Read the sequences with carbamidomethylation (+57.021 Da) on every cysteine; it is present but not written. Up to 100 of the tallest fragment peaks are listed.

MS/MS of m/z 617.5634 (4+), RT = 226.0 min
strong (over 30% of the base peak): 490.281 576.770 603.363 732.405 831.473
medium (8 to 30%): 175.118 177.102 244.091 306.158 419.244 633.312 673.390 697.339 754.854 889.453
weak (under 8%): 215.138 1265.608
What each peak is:
175.118 y1
306.158 y2
419.244 y3
490.281 y4
603.363 y5
732.405 y6
831.473 y7
576.770 b11(2+)
1265.608 b12
633.312 b12(2+)
697.339 b13(2+)
754.854 b14(2+)
215.138 int(TI)
244.091 int(QD)
First choice: MPSGGTIHIEEIQDQVELALMR
Match probability: 99%
Theoretical neutral mass: 2466.2247 Da | Mass error: -0.1 ppm | Explained intensity: 92% | Cleavages seen: 11 of 21 | Protein's organism: Pseudomonas putida | Measured neutral mass: 2466.224 Da | Order taken from the database: M1-E11

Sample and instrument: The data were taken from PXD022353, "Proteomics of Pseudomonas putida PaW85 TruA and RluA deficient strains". The sample derives from Pseudomonas putida KT2440. Sample conditions: strain: PaW85 (KT2440 isogenic); material: whole cells; genotype: wild type; medium: M9 glucose + casamino acids; time: mid-log phase. The protein sample was treated with trypsin for digestion. Measured on LTQ Orbitrap XL.